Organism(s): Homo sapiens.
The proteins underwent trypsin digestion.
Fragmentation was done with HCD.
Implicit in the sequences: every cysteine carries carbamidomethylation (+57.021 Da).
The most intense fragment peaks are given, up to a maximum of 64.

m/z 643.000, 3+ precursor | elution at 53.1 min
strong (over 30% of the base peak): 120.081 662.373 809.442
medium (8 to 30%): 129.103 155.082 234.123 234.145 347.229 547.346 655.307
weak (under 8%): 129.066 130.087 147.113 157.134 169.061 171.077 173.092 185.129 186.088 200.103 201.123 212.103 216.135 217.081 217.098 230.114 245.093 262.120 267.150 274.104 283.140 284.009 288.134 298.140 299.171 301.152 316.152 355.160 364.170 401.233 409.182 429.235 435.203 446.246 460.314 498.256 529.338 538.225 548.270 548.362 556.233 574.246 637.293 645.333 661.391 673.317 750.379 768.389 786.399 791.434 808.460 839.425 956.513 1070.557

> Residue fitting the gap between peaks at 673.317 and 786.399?
The distance between the peaks is 113.082, which fits the residue mass of leucine or isoleucine (L/I), 113.084.

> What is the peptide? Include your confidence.
1. AGATSEGVLANFFN[Deamidated]SLLSK 99%

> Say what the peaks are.
m/z 147.113: y1
m/z 234.145: y2
m/z 347.229: y3
m/z 460.314: y4
m/z 547.346: y5
m/z 662.373: y6
m/z 809.442: y7
m/z 956.513: y8
m/z 1070.557: y9
m/z 129.066: b2
m/z 200.103: b3
m/z 301.152: b4
m/z 574.246: b7
m/z 673.317: b8
m/z 786.399: b9
m/z 129.103: y1-H2O
m/z 130.087: y1-NH3
m/z 216.135: y2-H2O
m/z 529.338: y5-H2O
m/z 791.434: y7-H2O
m/z 283.140: b4-H2O
m/z 556.233: b7-H2O
m/z 655.307: b8-H2O
m/z 768.389: b9-H2O
m/z 839.425: b10-H2O
m/z 155.082: AT-H2O internal
m/z 157.134: LA-CO internal
m/z 173.092: AT internal
m/z 185.129: LA internal
m/z 186.088: AN internal
m/z 201.123: SL internal
m/z 212.103: GAT-H2O internal
m/z 217.081: SE internal
m/z 230.114: GAT internal
m/z 234.123: NF-CO internal
m/z 262.120: NF internal
m/z 274.104: SEG internal
m/z 298.140: N[Deamidated]SL-H2O internal
m/z 299.171: LAN internal
m/z 316.152: N[Deamidated]SL internal
m/z 429.235: N[Deamidated]SLL internal
m/z 120.081: imm. F

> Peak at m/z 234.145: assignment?
The annotation at m/z 234.145 is y2, which stands for the last 2 residues (SK), charge 1+.

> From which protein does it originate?
Cytoplasmic dynein 1 light intermediate chain 1 (DYNC1LI1, Q9Y6G9), residues 436 to 454.

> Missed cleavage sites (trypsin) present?
The peptide contains none.

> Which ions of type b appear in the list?
b2, b3, b4, b7, b8 and b9.